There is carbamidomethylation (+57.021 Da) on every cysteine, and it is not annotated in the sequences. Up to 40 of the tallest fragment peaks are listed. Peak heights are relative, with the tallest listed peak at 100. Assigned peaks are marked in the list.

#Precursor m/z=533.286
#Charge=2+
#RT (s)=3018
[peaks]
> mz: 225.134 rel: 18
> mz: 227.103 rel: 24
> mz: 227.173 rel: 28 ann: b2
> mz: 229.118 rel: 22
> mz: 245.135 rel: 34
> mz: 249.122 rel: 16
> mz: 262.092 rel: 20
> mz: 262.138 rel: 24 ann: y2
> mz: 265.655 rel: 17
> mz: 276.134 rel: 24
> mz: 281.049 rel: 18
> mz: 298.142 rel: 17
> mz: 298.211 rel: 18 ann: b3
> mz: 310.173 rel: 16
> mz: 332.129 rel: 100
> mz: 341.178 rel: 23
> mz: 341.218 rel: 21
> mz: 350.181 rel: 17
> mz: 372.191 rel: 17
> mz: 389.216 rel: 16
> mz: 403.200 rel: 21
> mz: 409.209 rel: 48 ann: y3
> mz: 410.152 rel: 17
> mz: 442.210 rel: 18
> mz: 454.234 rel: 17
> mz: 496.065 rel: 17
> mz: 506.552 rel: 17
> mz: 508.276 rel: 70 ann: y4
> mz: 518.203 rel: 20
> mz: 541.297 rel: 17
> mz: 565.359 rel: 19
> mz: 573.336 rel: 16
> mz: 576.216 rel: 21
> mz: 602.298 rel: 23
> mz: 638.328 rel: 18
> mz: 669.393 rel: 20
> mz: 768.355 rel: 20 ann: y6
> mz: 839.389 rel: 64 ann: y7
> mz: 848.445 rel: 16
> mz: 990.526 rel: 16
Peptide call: LLAMEVFDK (very strong, 99%)
Modified residues: none
Calculated monoisotopic mass: 1064.5576 Da
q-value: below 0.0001
Neutral mass: 1064.557 Da
Order taken from the database: M4-E5, D8-K9

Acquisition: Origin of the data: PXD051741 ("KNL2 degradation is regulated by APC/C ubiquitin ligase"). organism=Arabidopsis thaliana. Sample details: extract: IgG bead affinity purification, in-gel tryptic digest. The peptides come from proteins digested with trypsin. Instrument for these spectra: maXis.